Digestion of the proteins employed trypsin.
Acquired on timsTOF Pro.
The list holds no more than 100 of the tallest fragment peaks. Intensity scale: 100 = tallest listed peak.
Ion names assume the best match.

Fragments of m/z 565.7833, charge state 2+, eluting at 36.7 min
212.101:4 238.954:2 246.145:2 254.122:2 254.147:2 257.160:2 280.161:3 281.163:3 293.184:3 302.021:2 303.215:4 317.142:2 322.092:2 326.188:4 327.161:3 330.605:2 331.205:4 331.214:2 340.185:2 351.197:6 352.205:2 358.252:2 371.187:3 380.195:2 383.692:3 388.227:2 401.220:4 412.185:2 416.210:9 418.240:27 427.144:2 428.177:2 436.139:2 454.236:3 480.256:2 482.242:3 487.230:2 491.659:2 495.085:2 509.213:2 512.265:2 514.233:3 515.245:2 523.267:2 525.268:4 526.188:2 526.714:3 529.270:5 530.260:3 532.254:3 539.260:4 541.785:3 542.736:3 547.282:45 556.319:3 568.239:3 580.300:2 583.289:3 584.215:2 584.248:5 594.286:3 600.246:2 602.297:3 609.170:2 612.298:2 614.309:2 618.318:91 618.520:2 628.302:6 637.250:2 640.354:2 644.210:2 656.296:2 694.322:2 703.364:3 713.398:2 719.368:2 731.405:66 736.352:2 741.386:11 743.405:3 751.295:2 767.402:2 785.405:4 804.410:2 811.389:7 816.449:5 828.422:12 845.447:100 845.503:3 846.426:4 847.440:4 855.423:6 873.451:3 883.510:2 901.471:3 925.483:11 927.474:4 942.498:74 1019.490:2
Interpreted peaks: y3+ (331.205); y4+ (418.240); y5+ (547.282); y6+ (618.318); y7+ (731.405); y8+ (845.447); y9+ (942.498); y2-NH3+ (257.160); y5-H2O+ (529.270); y5-NH3+ (530.260); y7-H2O+ (713.398); y8-NH3+ (828.422); PN internal (212.101); PNLAE internal (525.268); PNLAES internal (612.298)
Peptide: GMPNLAESGVR
Probability: 99%
Modifications: none
Molecular formula: C46H79N15O16S
Precursor error: -2.6 ppm